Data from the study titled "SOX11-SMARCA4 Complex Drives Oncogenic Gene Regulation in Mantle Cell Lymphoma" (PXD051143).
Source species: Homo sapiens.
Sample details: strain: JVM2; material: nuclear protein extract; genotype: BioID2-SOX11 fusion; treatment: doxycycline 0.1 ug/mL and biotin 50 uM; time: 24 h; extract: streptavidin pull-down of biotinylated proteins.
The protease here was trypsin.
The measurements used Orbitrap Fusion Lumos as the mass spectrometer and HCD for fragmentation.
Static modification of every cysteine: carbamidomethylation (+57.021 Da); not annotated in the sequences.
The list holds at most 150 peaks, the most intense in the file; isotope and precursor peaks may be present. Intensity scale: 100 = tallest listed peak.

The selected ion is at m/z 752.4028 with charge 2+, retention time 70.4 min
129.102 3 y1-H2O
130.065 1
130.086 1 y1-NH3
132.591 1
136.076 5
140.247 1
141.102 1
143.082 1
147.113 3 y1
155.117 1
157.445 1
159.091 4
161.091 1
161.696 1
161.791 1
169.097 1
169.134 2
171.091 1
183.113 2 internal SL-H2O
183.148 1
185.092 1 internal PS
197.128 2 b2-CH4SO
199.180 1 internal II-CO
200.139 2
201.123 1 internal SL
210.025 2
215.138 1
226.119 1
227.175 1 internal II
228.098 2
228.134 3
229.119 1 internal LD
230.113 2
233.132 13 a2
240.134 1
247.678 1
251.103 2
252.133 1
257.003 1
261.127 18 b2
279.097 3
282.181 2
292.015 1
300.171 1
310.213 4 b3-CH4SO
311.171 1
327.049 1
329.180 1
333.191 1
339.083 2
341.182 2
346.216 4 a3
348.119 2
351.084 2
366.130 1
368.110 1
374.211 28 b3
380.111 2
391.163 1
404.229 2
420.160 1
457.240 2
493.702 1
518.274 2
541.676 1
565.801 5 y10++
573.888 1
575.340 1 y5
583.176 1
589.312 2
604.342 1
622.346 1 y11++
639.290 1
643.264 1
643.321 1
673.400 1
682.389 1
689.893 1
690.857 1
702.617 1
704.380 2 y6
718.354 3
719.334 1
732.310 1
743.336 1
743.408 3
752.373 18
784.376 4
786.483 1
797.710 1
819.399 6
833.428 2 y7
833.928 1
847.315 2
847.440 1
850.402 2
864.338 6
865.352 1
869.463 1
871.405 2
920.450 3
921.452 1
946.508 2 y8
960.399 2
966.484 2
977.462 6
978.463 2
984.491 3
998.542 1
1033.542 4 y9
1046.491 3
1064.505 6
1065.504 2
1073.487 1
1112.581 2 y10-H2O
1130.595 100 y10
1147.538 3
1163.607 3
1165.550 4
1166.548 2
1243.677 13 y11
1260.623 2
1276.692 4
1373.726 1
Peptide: M[+15.9949]IIPSLEELDSLK (confidence 0.99)
Mods: oxidation on M1
Monoisotopic mass: 1502.7902 Da
Protein: Nucleolar and spindle-associated protein 1 (NUSAP1, Q9BXS6)
Location: 1-13
Protein's organism: Homo sapiens
Measured neutral mass: 1502.791 Da
Stretches of unproven order: M1-I2, L9-L12